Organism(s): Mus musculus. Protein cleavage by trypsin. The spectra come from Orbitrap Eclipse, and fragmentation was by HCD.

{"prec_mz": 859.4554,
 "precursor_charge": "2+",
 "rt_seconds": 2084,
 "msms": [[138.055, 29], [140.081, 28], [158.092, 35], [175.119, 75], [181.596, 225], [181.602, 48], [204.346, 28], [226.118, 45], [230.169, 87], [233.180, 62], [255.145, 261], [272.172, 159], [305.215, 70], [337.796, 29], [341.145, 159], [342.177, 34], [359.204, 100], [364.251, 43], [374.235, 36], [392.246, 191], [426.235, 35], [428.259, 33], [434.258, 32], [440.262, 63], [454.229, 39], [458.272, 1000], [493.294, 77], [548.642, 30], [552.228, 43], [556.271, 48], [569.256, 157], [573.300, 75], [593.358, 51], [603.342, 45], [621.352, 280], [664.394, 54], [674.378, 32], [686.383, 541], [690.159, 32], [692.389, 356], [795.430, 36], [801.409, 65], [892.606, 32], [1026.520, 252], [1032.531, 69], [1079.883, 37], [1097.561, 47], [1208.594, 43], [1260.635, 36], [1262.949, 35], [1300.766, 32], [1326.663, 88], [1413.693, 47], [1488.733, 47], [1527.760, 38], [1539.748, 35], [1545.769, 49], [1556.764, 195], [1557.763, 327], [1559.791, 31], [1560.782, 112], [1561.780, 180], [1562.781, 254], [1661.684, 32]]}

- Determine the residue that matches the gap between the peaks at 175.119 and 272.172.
  A gap of 97.053 fits proline (P), residue mass 97.053.

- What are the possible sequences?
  {"(tmtpro)-STQAPQDIDVSPR": "99%"}

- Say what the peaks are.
  158.092 (y1-NH3); 175.119 (y1); 226.118 (int PQ); 255.145 (y2-NH3); 272.172 (y2); 305.215 (tag ion); 341.145 (int PQD); 342.177 (y3-NH3); 359.204 (y3); 364.251 (a1); 392.246 (b1); 440.262 (y4-H2O); 454.229 (int PQDI); 458.272 (y4); 493.294 (b2); 556.271 (y5-NH3); 569.256 (int PQDID); 573.300 (y5); 593.358 (a3); 603.342 (b3-H2O); 621.352 (b3); 664.394 (a4); 674.378 (b4-H2O); 686.383 (y6); 692.389 (b4); 801.409 (y7); 1026.520 (y9); 1032.531 (b7); 1097.561 (y10); 1208.594 (y11-NH3); 1260.635 (b9); 1326.663 (y12)

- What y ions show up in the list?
  y1, y2, y3, y4, y5, y6, y7, y9, y10 and y12.

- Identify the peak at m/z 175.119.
  That peak, m/z 175.119, is y1: the last residue (R), charge 1+.